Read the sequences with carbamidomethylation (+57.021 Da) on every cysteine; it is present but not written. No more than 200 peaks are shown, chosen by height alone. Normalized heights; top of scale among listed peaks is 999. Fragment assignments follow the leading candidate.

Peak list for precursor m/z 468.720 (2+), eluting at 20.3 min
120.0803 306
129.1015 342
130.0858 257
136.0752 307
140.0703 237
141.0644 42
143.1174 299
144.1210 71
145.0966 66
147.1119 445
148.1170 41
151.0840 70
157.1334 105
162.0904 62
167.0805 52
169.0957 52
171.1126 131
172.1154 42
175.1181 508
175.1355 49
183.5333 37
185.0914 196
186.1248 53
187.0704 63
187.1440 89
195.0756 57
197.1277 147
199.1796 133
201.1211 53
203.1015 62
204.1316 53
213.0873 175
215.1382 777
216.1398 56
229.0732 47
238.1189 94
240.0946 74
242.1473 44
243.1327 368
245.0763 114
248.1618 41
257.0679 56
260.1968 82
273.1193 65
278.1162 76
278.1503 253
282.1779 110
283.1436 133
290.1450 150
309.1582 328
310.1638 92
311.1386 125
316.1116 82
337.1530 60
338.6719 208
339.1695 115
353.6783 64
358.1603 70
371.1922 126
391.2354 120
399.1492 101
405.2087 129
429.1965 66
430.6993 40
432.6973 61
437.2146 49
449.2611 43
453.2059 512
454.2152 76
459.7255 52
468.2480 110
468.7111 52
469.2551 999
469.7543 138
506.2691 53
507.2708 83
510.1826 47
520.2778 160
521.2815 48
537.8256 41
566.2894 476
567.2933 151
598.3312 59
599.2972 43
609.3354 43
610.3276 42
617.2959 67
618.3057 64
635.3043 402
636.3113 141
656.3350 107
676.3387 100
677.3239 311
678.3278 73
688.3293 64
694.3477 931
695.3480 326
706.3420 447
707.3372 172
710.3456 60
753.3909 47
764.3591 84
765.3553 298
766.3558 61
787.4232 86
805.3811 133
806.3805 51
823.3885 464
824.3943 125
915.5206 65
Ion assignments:
mz,ion
129.1015,y1-H2O
130.0858,y1-NH3
147.1119,y1
148.1170,y1 M+1
203.1015,a2
213.0873,b2-H2O
278.1503,y2
353.6783,y6++
391.2354,y3
399.1492,b4-H2O
520.2778,y4
521.2815,y4 M+1
617.2959,y5-H2O
635.3043,y5
636.3113,y5 M+1
688.3293,y6-H2O
706.3420,y6
First choice: ETADELMK
Confidence: secure
Runners-up: none found
Molecular formula: C38H65N9O16S
Monoisotopic mass: 935.4270 Da
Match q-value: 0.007
Protein match: N-alpha-acetyltransferase 16, NatA auxiliary subunit (hpo-29, Q8WTL6)
Measured neutral mass: 935.425 Da

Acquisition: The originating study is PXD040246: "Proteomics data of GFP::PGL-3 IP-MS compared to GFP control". Organism of origin: Caenorhabditis elegans. Conditions of this sample: material: embryos; treatment: heat stress (26 °C); extract: GFP-Trap immunoprecipitation. Cleavage enzyme: trypsin. Instrument and fragmentation method: Orbitrap Exploris 480, HCD.